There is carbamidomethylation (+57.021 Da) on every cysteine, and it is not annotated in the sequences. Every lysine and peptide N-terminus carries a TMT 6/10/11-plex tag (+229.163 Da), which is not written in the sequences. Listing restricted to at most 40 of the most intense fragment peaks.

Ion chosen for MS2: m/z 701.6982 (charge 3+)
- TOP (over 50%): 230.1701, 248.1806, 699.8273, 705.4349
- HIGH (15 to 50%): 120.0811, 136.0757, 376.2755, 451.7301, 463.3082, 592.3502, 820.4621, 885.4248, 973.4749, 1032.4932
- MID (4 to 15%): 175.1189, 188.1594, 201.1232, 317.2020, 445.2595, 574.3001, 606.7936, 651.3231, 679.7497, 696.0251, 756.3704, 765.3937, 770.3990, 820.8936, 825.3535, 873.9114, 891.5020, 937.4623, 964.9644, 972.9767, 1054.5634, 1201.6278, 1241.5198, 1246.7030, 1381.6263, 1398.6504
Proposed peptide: SQEGRDFYADLESK - 99%
PTMs: only the fixed ones | Elemental formula: C86[13C]8H145N21[15N]2O31 | Calculated mass: 2102.0686 Da | Bonds covered: 11 of 13 | Precursor neutral mass: 2102.073 Da | Order not shown by the fragments: G4-D6
Marked peaks: immonium F = 120.0811; immonium Y = 136.0757; intact tag = 230.1701; b1 = 317.2020; y1 = 376.2755; b2 = 445.2595; b6++ = 451.7301; y2 = 463.3082; b3 = 574.3001; y3 = 592.3502; b8++ = 606.7936; precursor-NH3+++ = 696.0251; b10++ = 699.8273; y4 = 705.4349; b11++ = 756.3704; y11++ = 765.3937; b5-NH3 = 770.3990; y5 = 820.4621; b12++ = 820.8936; b6-NH3 = 885.4248; y6 = 891.5020; b7-NH3 = 1032.4932; y7 = 1054.5634; y8 = 1201.6278; b10-NH3 = 1381.6263; b10 = 1398.6504

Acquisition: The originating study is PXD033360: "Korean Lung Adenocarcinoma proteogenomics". Taxonomy: Homo sapiens. The sample: material: lung tissue; clinical group: never-smoker lung adenocarcinoma without EGFR or ALK alteration; extract: tryptic peptides, high-pH reversed-phase fraction, global proteome; fraction: 23. Protein digestion was performed with trypsin. Setup: Q Exactive, HCD.